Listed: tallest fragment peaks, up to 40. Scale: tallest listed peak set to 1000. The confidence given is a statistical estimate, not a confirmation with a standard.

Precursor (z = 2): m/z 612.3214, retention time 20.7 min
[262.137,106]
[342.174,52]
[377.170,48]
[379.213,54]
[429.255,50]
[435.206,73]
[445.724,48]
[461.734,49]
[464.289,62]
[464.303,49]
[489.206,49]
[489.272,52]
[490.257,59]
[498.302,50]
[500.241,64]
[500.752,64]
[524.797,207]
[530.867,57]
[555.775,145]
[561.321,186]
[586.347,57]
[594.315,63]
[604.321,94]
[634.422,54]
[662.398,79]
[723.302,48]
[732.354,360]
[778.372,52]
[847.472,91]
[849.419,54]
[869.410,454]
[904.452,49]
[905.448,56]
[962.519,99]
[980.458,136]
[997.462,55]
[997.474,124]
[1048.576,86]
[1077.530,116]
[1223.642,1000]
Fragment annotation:
262.137	y2
377.170	y3
435.206	y8^2
555.775	y10^2
662.398	b6
732.354	y7
847.472	b8
869.410	y8
962.519	b9
980.458	y9-17
997.474	y9
1077.530	b10
1223.642	parent
Top hit: LLQHGINADDK - 99%
Mods: none
Molecular formula: C52H86N16O18
Error: -1.9 ppm
Intensity explained: 61%
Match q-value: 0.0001
From protein: Importin-9 (IPO9, Q96P70)
Protein positions: 866-876
Precursor neutral mass: 1222.628 Da
Order not fixed by the main ion series: G5-I6, N7-A8

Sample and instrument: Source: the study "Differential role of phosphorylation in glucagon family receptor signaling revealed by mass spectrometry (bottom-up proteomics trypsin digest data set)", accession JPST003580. The sample analysed here came from Homo sapiens. The sample: strain: FreeStyle 293-F; material: cells; treatment: GIP (1-42); dose: 1 µM; time: 10 min. Peptides were generated by digestion with trypsin.